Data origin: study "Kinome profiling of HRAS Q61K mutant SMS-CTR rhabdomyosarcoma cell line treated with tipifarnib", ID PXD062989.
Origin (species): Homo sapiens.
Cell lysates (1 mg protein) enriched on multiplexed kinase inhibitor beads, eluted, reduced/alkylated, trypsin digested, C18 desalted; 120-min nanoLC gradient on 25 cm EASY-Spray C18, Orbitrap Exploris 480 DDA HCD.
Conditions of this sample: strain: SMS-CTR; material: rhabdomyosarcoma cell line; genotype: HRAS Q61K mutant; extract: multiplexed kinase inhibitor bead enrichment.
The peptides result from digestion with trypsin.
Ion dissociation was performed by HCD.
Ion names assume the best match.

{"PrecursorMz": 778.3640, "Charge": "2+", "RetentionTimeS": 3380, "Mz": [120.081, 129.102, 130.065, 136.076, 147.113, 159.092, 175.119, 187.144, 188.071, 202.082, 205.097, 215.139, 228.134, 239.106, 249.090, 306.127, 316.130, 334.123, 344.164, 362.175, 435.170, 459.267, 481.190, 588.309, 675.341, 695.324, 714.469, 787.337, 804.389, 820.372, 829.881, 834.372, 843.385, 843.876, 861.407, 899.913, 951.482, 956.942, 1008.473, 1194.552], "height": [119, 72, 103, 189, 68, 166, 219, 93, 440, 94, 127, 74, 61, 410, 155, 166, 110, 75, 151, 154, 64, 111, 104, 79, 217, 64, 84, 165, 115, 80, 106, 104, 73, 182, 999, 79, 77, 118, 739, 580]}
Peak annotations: y1 = 175.12; y4 = 459.27; y5 = 588.31; y6 = 675.34; y7 = 804.39; y8 = 861.41; y9 = 1008.47; y10 = 1194.55; b2 = 215.14; b3 = 362.18; b5 = 695.32; b3-H2O = 344.16; a2 = 187.14; int. FG = 205.10; int. TM[Oxidation] = 249.09; int. M[Oxidation]W-CO = 306.13; int. M[Oxidation]W = 334.12; int. TM[Oxidation]W = 435.17; int. M[Oxidation]WF = 481.19; Imm-F = 120.08; Imm-W = 159.09
Match: LTM[Oxidation]WFGESEANVR 0.99
PTMs: oxidation on M3; Molecular formula: C68H102N18O22S; Error: -0.1 ppm; Matched intensity: 64%; Protein match: Transitional endoplasmic reticulum ATPase (VCP, P55072); Species: Homo sapiens; Observed mass: 1554.713 Da; Cleavage: one end was not made by the enzyme; Residues the ladder does not order: L1-T2, A10-V12